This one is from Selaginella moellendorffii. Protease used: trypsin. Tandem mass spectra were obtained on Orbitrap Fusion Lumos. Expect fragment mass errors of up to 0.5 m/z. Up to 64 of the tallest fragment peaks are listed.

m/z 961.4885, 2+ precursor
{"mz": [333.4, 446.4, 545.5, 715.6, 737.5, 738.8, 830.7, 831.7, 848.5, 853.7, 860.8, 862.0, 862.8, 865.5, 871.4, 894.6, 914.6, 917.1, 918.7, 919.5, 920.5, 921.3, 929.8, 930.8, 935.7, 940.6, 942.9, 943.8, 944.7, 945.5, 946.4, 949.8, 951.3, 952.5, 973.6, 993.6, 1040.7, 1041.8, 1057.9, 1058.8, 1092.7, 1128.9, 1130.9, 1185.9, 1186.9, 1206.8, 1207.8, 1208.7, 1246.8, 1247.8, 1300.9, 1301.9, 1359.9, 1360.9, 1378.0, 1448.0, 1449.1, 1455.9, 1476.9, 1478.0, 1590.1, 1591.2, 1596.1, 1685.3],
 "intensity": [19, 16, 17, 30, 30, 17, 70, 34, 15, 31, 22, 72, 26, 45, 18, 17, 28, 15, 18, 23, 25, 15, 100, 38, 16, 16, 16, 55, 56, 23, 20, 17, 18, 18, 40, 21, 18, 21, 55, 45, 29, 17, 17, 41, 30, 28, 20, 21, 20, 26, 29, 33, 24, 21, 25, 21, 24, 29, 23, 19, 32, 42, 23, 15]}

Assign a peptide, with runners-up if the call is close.
AQQFM[Oxidation]DGAQVDGLVISVK, probability 0.99

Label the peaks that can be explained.
929.8 = y(9), 862.0 = y(16)(2+), 830.7 = y(8), 1057.9 = y(10), 1058.8 = y(10)+i, 865.5 = b(8), 1185.9 = y(12), 930.8 = y(9)+i, 831.7 = y(8)+i, 1590.1 = b(15), 737.5 = b(6), 715.6 = y(7), 1186.9 = y(12)+i, 1092.7 = b(10), 1300.9 = y(13), 1247.8 = b(12)-NH3, 1378.0 = b(13), 1449.1 = y(14)+i, 1476.9 = b(14), 993.6 = b(9), 1448.0 = y(14), 1246.8 = b(12)-H2O, 333.4 = y(3), 1478.0 = b(14)+i, 545.5 = y(5), 1128.9 = y(11), 446.4 = y(4), 848.5 = b(8)-NH3

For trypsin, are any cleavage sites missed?
Zero.